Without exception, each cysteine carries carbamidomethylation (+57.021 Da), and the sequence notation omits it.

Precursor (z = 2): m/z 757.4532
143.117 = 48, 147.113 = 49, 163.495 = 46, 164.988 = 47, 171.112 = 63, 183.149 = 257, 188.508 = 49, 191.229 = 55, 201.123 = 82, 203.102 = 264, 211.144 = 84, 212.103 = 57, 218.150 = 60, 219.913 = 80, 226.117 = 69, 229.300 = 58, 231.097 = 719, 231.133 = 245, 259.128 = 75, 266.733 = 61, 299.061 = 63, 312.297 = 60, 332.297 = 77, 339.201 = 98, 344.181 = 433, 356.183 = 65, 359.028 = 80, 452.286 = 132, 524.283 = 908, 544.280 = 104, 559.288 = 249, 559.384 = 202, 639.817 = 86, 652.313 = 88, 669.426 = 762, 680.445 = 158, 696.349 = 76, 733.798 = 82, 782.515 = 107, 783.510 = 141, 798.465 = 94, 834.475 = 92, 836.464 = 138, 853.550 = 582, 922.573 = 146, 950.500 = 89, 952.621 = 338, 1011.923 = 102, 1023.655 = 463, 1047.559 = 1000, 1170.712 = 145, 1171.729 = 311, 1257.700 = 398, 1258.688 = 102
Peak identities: 147.113 y1; 218.150 y2; 669.426 y6; 782.515 y7; 853.550 y8; 952.621 y9; 1023.655 y10; 1170.712 y11; 231.097 b2; 344.181 b3; 201.123 y2-NH3; 544.280 b5-H2O; 203.102 a2; 339.201 int. LPQ; 452.286 int. LPQL
Assignment: TELFAVALPQLLAK - 99%
Chemical formula: C72H120N16O19 | Monoisotopic mass: 1512.8916 Da | Matched intensity: 42% | Bonds covered: 9 of 13 | Protein's organism: Homo sapiens | Neutral mass: 1512.892 Da | Order not fixed by the main ion series: T1-E2, P9-L12

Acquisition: Taxon: Homo sapiens. Recorded for this sample: strain: NB4; material: cells; medium: RPMI-1640; method: label-free nanoLC-MS/MS, Q Exactive, Top10 HCD. Precursor fragmentation: HCD.